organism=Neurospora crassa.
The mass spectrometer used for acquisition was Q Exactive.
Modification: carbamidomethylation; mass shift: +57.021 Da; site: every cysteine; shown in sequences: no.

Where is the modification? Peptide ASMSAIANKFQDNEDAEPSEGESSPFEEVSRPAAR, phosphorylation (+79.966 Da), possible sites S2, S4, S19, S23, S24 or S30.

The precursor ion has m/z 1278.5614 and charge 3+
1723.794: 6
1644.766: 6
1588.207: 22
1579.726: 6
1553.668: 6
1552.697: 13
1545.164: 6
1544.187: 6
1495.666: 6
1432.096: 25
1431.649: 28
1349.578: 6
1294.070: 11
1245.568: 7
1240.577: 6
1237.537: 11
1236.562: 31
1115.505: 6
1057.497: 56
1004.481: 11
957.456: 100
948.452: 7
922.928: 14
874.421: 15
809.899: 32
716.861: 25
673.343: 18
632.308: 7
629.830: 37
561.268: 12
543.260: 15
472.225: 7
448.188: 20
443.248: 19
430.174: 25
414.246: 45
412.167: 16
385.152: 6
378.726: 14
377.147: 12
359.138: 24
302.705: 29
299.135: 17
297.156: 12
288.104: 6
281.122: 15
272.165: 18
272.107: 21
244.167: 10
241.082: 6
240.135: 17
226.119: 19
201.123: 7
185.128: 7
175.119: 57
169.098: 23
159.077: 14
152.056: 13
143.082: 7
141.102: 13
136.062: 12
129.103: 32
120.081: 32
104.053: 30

Take y13^2 at 716.861 and y15^2 at 809.899: this evidence fits S19 and not S23. It is S19, and not S24, that fits y12^2 at 673.343, y13^2 at 716.861 and y15^2 at 809.899. Evidence: y11^2 at 629.830, y13^2 at 716.861 and y15^2 at 809.899. Fits S19. Does not fit S30. Modified at S19: ASMSAIANKFQDNEDAEPS(ph)EGESSPFEEVSRPAAR.

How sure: 0.95
Fragment matches:
ion	m/z
immonium M	104.053
immonium F	120.081
internal PA-CO	141.102
internal AA	143.082
b2	159.077
internal PA	169.098
y1	175.119
internal AI	185.128
internal PAA	240.135
b3-H2O	272.107
b4-H2O	359.138
b4	377.147
y7^2	378.726
y4	414.246
b5-H2O	430.174
y8^2	443.248
b5	448.188
b6-H2O	543.260
b6	561.268
y11^2	629.830
b7	632.308
y12^2	673.343
y13^2	716.861
y15^2	809.899
y18-H3PO4^2	957.456
b10-NH3	1004.481
y20-H3PO4^2	1057.497
y23-H3PO4^2	1236.562
y24-H3PO4^2	1294.070
y27-H3PO4^2	1495.666
y28-H3PO4^2	1552.697
y29-H3PO4^2	1588.207
y30-H3PO4^2	1644.766
y32-H3PO4^2	1723.794